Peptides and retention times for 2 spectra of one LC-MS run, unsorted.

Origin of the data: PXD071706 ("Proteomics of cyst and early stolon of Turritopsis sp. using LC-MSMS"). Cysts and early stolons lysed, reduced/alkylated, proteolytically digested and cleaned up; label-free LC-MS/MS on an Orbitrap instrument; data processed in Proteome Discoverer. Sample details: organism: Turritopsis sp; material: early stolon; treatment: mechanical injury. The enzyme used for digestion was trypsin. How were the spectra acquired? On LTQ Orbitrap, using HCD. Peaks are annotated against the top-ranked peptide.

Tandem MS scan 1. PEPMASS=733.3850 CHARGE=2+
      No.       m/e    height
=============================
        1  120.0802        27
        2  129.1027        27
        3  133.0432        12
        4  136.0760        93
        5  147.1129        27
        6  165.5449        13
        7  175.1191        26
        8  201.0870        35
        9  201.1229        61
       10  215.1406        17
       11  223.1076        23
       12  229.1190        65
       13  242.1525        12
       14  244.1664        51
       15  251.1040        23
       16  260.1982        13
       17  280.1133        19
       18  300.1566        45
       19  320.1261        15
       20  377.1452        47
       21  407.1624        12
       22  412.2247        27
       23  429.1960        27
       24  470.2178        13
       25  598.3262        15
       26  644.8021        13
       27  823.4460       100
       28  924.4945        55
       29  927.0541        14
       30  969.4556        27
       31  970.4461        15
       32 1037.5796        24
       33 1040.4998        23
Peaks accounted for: [(147.1129, "y1+"), (412.2247, "y4+"), (598.3262, "y6+"), (823.4460, "y8+"), (924.4945, "y9+"), (1037.5796, "y10+"), (229.1190, "b2+"), (300.1566, "b3+"), (429.1960, "b4+"), (129.1027, "y1-H2O+"), (201.1229, "a2+"), (201.0870, "internal AE"), (215.1406, "internal IT")]
First choice: DLAEITPQVSHAGK (firm)
Recorded at 33.6 min

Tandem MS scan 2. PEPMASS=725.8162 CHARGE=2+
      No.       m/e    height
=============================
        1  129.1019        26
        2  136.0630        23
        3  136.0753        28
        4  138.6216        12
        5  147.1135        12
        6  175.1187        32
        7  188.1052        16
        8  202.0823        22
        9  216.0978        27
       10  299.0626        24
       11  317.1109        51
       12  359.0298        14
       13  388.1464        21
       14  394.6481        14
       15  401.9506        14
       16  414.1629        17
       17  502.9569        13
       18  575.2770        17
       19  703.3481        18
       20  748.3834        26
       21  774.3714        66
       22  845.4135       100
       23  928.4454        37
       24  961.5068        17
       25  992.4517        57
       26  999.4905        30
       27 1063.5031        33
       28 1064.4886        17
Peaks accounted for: [(175.1187, "y1+"), (575.2770, "y5+"), (703.3481, "y6+"), (774.3714, "y7+"), (845.4135, "y8+"), (992.4517, "y9+"), (1063.5031, "y10+"), (202.0823, "b2+"), (317.1109, "b3+"), (388.1464, "b4+"), (928.4454, "y9-CH4SO+"), (999.4905, "y10-CH4SO+")]
First choice: SNDAAM(ox)AAQEEAAR (firm)
Recorded at 21.5 min